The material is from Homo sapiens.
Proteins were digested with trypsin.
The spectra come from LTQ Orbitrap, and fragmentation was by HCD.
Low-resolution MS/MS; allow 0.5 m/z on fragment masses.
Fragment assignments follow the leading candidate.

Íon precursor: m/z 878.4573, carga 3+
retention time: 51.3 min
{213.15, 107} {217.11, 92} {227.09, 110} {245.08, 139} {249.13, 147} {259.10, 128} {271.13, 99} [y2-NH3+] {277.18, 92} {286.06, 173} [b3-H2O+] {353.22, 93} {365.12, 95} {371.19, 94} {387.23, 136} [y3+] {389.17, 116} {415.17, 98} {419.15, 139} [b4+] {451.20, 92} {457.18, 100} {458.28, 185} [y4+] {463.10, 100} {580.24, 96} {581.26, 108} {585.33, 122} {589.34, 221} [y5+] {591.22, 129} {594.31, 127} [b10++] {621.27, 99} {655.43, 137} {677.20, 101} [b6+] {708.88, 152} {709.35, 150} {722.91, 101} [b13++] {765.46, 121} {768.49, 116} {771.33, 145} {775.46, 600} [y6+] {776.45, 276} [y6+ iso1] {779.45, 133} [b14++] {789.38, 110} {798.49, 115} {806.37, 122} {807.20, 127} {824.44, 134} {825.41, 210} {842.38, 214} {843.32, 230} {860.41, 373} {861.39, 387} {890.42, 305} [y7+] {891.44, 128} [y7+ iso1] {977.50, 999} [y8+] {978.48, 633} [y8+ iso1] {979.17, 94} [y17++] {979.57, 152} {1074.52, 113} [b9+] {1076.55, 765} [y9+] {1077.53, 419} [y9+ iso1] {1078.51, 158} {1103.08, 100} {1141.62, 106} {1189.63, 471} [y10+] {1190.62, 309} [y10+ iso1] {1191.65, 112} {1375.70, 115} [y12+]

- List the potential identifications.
  SSEDEELRKLASVLVSDWMAVIR
Conf.: 99%

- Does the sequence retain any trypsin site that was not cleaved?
  Cleavage did not occur after R8 and K9; the total is 2.

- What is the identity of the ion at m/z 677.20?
  The ion observed at m/z 677.20 is b6+. It represents the first 6 residues (SSEDEE), charge 1+.

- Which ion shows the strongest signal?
  Peak m/z 977.50 -> y8+: the last 8 residues (SDWMAVIR), charge 1+.